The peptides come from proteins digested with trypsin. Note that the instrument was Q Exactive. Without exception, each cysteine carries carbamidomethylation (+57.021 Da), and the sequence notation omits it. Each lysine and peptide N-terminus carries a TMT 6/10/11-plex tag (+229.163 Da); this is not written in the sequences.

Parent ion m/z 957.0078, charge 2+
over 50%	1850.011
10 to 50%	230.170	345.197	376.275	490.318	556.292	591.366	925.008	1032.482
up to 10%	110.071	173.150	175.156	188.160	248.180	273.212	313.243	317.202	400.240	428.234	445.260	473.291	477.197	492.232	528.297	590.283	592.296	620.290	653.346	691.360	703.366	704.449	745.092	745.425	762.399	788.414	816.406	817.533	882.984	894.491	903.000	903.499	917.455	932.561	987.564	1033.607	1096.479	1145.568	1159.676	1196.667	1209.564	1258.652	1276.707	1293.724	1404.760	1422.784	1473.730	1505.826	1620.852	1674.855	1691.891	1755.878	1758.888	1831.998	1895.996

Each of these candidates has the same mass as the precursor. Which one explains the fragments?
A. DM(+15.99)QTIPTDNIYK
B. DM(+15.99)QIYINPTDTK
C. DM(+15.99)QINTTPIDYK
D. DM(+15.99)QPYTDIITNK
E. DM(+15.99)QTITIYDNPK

D, DM(+15.99)QPYTDIITNK.

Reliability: firm
Explained peaks:
ion	m/z
cleaved tag	230.170
b3-64	556.292
b1	345.197
y3	591.366
precursor-64(2+)	925.008
y1	376.275
y2	490.318
b7-64	1032.482
y9	1293.724
y4	704.449
y5	817.533
b2-64	428.234
b3	620.290
a1	317.202
y6	932.561
a3	592.296
b2	492.232
b7	1096.479
b5-64	816.406
b8-64	1145.568
PYTD internal	477.197
b9-64	1258.652
y7	1033.607
y2-17	473.291
y8	1196.667
PYTDI internal	590.283
y9-17	1276.707
b6-64	917.455
b4-64	653.346
b8	1209.564
PYTDII internal	703.366
y10-17	1404.760